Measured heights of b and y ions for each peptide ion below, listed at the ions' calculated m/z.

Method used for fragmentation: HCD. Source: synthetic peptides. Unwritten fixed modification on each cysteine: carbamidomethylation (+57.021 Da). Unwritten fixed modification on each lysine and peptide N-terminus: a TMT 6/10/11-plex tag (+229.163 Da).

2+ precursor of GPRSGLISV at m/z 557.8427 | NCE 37
- (118.086, 235) (y1)
- (205.118, 1000) (y2)
- (287.192, 185) (b1)
- (314.192, 86) (b4(2+))
- (318.202, 37) (y3)
- (342.703, 148) (b5(2+))
- (399.245, 716) (b6(2+))
- (455.787, 716) (b7(2+))
- (499.303, 815) (b8(2+))
- (540.346, 49) (b3)
- (684.399, 74) (b5)
- (797.483, 395) (b6)
- (828.494, 111) (y8)
- (910.567, 210) (b7)
- (997.599, 49) (b8)

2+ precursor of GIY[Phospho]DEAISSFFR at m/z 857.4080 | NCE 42
- (175.119, 1000) (y1)
- (287.192, 870) (b1)
- (322.187, 190) (y2)
- (400.276, 380) (b2)
- (469.256, 140) (y3)
- (556.288, 210) (y4)
- (643.305, 410) (b3)
- (758.332, 610) (b4)
- (827.441, 320) (y7)
- (887.375, 620) (b5)
- (956.484, 580) (y8)
- (958.412, 620) (b6)
- (1071.496, 200) (b7)

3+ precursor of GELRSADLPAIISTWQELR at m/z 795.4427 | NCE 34
- (175.119, 78) (y1)
- (288.203, 125) (y2)
- (343.213, 31) (b4(2+))
- (416.234, 78) (b2)
- (417.246, 31) (y3)
- (479.761, 1000) (b7(2+))
- (536.303, 172) (b8(2+))
- (584.830, 47) (b9(2+))
- (620.348, 188) (b10(2+))
- (657.364, 16) (y11(2+))
- (676.890, 234) (b11(2+))
- (731.383, 47) (y5)
- (733.432, 141) (b12(2+))
- (776.948, 78) (b13(2+))
- (827.472, 47) (b14(2+))
- (832.431, 47) (y6)
- (919.463, 172) (y7)
- (958.516, 31) (b7)
- (984.541, 31) (b16(2+))
- (985.047, 62) (y17(2+))
- (1032.547, 94) (y8)
- (1049.062, 47) (b17(2+))
- (1049.568, 47) (y18(2+))
- (1071.600, 31) (b8)
- (1145.631, 31) (y9)
- (1216.668, 16) (y10)
- (1313.721, 78) (y11)
- (1426.805, 125) (y12)